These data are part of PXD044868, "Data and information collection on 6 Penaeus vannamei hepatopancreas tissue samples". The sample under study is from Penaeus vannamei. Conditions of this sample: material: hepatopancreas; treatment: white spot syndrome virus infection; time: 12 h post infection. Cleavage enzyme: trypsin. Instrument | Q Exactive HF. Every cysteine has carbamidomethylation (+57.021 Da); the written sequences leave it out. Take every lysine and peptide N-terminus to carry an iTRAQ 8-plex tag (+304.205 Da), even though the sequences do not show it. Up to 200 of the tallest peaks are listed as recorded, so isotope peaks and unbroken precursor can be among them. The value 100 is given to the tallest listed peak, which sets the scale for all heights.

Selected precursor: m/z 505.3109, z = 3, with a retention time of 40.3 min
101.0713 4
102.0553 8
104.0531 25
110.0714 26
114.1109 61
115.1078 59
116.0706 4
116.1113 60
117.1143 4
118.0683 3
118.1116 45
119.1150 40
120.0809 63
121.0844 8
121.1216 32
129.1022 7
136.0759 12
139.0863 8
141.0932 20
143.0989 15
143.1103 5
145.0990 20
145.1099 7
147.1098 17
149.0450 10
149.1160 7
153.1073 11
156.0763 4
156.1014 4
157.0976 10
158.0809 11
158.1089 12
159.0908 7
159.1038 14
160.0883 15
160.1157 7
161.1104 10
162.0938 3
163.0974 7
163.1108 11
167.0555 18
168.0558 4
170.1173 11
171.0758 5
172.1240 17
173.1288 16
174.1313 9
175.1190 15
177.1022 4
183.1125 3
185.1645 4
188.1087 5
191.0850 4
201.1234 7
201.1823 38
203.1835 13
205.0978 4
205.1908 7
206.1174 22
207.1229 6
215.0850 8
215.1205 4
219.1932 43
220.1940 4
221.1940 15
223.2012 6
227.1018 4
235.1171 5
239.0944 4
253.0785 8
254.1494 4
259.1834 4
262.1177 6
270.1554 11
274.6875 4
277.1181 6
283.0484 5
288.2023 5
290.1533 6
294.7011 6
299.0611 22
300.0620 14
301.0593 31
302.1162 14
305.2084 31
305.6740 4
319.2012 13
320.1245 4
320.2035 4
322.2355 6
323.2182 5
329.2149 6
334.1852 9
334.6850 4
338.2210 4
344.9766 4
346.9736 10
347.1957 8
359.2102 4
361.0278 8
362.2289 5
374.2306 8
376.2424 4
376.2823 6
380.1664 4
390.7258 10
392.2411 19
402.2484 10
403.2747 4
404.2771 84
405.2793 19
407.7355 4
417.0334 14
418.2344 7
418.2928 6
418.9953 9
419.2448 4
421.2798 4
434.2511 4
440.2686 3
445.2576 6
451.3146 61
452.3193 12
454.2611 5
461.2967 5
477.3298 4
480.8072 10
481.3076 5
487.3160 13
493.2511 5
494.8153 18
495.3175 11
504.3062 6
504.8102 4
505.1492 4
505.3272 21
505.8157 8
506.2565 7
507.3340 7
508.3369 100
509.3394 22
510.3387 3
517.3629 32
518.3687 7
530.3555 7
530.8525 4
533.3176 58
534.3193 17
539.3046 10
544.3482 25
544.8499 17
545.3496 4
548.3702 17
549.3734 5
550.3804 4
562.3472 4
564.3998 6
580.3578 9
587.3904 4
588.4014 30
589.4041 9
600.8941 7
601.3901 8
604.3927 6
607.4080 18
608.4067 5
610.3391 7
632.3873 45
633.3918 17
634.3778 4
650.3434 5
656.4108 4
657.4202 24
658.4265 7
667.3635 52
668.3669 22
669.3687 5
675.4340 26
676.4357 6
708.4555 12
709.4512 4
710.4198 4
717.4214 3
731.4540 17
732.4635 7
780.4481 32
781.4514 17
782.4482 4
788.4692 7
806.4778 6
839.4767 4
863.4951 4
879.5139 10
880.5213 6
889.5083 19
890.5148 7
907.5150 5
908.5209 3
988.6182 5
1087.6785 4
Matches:
1. VIASMTVGK	firm, 99%
Mods: only the fixed ones
Explained intensity: 34%
Bonds covered: 8 of 8
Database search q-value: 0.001
Source protein: AP complex subunit beta (C7M84_024422, A0A3R7PTT3)
Neutral mass: 1512.911 Da
Order not fixed by the main ion series: none
Matched peaks: 451.3146 is y(1); 508.3369 is y(2); 607.4080 is y(3); 708.4555 is y(4); 404.2771 is b(1); 517.3629 is b(2); 588.4014 is b(3); 675.4340 is b(4); 806.4778 is b(5); 907.5150 is b(6); 657.4202 is b(4)-18; 788.4692 is b(5)-18; 889.5083 is b(6)-18; 376.2823 is a(1); 302.1162 is int(SMT-18); 320.1245 is int(SMT); 104.0531 is imm M; 114.1109 is tag reporter; 115.1078 is tag reporter; 116.1113 is tag reporter; 117.1143 is tag reporter; 118.1116 is tag reporter; 119.1150 is tag reporter; 121.1216 is tag reporter; 405.2793 is b(1) 13C; 452.3193 is y(1) 13C; 509.3394 is y(2) 13C; 510.3387 is y(2) 13C2; 518.3687 is b(2) 13C; 589.4041 is b(3) 13C; 608.4067 is y(3) 13C; 658.4265 is b(4)-18 13C; 676.4357 is b(4) 13C; 890.5148 is b(6)-18 13C; 908.5209 is b(6) 13C